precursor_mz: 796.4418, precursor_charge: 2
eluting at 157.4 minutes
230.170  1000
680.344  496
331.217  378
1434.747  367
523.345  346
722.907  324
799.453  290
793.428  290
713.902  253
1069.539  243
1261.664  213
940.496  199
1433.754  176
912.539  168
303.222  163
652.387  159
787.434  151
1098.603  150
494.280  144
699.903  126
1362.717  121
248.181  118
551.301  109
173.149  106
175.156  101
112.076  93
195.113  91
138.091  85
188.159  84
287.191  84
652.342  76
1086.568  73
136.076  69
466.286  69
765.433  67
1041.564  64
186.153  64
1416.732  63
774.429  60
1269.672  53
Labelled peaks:
m/z 136.08: imm Y
m/z 230.17: whole tag
m/z 303.22: a(1)
m/z 331.22: b(1)
m/z 466.29: a(2)
m/z 494.28: b(2)
m/z 523.35: y(2)
m/z 551.30: b(3)
m/z 652.39: y(3)
m/z 680.34: b(4)
m/z 713.90: b(8)++
m/z 765.43: a(5)
m/z 787.43: prec-H2O++
m/z 793.43: b(5)
m/z 799.45: y(4)
m/z 912.54: y(5)
m/z 940.50: b(6)
m/z 1069.54: b(7)
m/z 1098.60: y(7)
m/z 1261.66: y(8)
Rank 1: [+229.1629]-TYGEIFEK[+229.1629]F
P(correct): 0.99
Mass error: -0.6 ppm
Bonds covered: 8 of 8
Source protein: NADH dehydrogenase [ubiquinone] 1 subunit C2 (NDUFC2, O95298)
Taxon: Homo sapiens
Order not shown by the fragments: none

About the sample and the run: The sample derives from Homo sapiens. MHC class I peptides immunoprecipitated with heavy-labelled hipMHC standards added, size-exclusion filtered, TMT 6-plex labelled, SP3 cleanup; C18 trap and analytical capillary column, Q Exactive HF-X. Sample details: strain: IPC-298; material: cultured cells; extract: MHC class I immunoprecipitated peptides. Digest: trypsin. These are HCD spectra.